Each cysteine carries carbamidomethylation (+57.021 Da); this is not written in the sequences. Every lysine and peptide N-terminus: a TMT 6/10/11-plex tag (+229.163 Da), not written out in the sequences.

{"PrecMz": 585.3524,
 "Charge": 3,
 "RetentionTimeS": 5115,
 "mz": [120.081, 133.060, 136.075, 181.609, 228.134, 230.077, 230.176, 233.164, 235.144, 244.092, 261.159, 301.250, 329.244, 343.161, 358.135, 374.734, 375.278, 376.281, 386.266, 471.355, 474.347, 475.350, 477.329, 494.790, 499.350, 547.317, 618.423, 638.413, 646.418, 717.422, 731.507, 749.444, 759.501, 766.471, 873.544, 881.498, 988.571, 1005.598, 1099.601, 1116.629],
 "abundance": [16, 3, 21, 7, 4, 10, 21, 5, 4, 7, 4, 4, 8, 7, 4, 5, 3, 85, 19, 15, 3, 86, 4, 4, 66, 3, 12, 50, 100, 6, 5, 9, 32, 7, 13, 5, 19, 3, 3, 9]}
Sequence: VGIFLNDQYVK
Assignment confidence: confident
Mods: only the fixed ones
Chemical formula: C77[13C]8H134N16[15N]2O21
Precursor mass error: +9.9 ppm
Explained intensity: 89%
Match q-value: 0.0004
Source protein: Fatty acid oxidation complex subunit alpha (fadB, Q8X8I2)
Species: Escherichia coli
Specificity: one end was not made by the enzyme
Stretches of unproven order: none
Identified fragments: y1 (376.281), y2 (475.350), y3 (638.413), y4 (766.471), y5 (881.498), b1 (329.244), b2 (386.266), b3 (499.350), b4 (646.418), b5 (759.501), b6 (873.544), b7 (988.571), b8 (1116.629), y4-NH3 (749.444), b8-NH3 (1099.601), a1 (301.250), a3 (471.355), a4 (618.423), a5 (731.507), internal LN (228.134), internal ND (230.077), internal IF-CO (233.164), internal DQ (244.092), internal IF (261.159), imm F (120.081), imm Y (136.075)

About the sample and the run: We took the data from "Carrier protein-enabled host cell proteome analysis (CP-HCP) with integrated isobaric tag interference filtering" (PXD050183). Taxon: Escherichia coli. Experimental condition: strain: DH5-alpha; material: cell lysate digest; medium: LB broth. The protease used was trypsin. Fragment spectra were generated by HCD and measured on Orbitrap Fusion.